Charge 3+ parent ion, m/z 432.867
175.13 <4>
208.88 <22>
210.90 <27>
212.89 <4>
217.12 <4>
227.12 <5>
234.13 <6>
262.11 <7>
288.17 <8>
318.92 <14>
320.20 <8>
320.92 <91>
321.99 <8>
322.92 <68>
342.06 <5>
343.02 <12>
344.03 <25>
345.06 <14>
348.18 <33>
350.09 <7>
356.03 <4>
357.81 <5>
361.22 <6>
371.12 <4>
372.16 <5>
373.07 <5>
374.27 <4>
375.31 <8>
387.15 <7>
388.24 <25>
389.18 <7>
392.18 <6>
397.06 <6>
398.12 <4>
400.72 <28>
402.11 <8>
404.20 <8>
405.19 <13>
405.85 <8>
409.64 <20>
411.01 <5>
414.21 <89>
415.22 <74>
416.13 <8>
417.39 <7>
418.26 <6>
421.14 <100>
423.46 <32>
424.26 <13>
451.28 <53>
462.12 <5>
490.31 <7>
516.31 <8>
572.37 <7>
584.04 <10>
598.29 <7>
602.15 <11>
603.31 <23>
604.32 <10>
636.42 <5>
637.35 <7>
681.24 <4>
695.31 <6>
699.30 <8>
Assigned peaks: y1 (175.13), y2 (288.17), y5^2 (348.18), y6^2 (405.19), b7^2 (423.46), y3 (451.28), y4 (598.29), b5 (602.15), y5 (695.31), b6 (699.30)
Candidate: EDENNPFYLR
Est. probability: 0.90
Close rivals: -
Precursor neutral mass: 1295.579 Da; Order not fixed by the main ion series: E1-N4

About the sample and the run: Peptides were generated by digestion with trypsin. Instrument and fragmentation method: LTQ Orbitrap Velos, CID. Fragment masses are of low resolution, good to about 0.5 m/z.